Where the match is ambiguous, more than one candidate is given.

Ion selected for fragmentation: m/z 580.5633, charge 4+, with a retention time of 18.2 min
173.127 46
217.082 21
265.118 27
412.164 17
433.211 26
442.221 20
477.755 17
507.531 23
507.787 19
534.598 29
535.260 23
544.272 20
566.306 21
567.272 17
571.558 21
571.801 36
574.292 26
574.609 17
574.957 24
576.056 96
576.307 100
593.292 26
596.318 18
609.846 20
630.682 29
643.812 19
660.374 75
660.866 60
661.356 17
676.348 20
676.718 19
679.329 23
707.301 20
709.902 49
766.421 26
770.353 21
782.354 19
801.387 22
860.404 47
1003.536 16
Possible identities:
1. EYHTEKLVTSKGDKELRTGK (90%)
Monoisotopic mass: 2318.2230 Da | Precursor error: +0.5 ppm | Share of listed intensity explained: 39% | Protein match: Fibrinogen alpha chain (FGA, P02671) | Measured neutral mass: 2318.224 Da
Fragment assignments: a2 (265.118), b3-H2O (412.164), b7-H2O(2+) (442.221), precursor-H2O(4+) (576.056), precursor-NH3(4+) (576.307), y11(2+) (609.846), y17(3+) (630.682), y12(2+) (660.374), y13(2+) (709.902), b6-H2O (770.353), y9 (1003.536)

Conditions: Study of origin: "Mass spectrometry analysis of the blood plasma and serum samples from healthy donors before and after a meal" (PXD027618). The sample material stems from Homo sapiens. Experimental condition: material: blood serum; clinical group: healthy; extract: endogenous peptides (below 10 kDa ultrafiltrate, C18 desalted). Undigested sample; no protease applied. Instrument used: Q Exactive HF.